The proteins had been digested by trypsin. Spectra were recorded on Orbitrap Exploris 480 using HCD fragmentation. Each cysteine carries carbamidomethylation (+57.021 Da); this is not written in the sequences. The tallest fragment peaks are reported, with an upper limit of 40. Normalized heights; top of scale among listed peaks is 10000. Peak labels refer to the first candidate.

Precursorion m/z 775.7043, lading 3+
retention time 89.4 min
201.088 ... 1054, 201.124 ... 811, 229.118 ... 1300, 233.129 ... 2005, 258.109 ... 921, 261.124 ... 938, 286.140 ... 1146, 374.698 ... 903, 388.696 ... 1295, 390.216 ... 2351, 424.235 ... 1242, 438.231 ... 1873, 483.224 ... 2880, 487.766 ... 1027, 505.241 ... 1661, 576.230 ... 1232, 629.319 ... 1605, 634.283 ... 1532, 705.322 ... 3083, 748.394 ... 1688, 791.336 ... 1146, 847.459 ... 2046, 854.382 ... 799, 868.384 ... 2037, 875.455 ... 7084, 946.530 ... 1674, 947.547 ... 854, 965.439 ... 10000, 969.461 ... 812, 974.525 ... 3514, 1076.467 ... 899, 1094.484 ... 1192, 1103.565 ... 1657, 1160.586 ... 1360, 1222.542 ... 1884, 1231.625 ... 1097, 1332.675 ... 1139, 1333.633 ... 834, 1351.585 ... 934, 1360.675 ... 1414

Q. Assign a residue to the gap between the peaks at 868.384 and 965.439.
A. Spacing 97.055 -> proline (P), residue mass 97.053.

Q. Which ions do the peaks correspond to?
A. 390.216 [y3 +GWK]; 505.241 [y4 +D]; 634.283 [y5 +E]; 705.322 [y6 +A]; 868.384 [y7 +Y]; 965.439 [y8 +P]; 483.224 [y8++]; 1094.484 [y9 +E]; 1222.542 [y11 +GA]; 1351.585 [y12 +E]; 629.319 [b5]; 388.696 [b6++ +F]; 875.455 [b7 +V]; 438.231 [b7++]; 974.525 [b8 +V]; 487.766 [b8++]; 1103.565 [b9 +E]; 1160.586 [b10 +G]; 1231.625 [b11 +A]; 1360.675 [b12 +E]; 1076.467 [y9-H2O]; 847.459 [a7]; 946.530 [a8]; 1332.675 [a12]; 201.088 [internal-AE]; 201.124 [internal-VE-CO]; 229.118 [internal-VE]; 233.129 [internal-PY-CO]; 258.109 [internal-EGA]; 261.124 [internal-PY]; 286.140 [internal-VEG]; 576.230 [internal-PYAED]

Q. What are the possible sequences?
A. NFRPNFVVEGAEPYAEDGWK (99%)

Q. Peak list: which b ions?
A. b5, b6, b7, b8, b9, b10, b11 and b12.

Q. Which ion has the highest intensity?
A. That peak, m/z 965.439, is y8: the last 8 residues (PYAEDGWK), charge 1+.

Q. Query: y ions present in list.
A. y3, y4, y5, y6, y7, y8, y9, y11 and y12.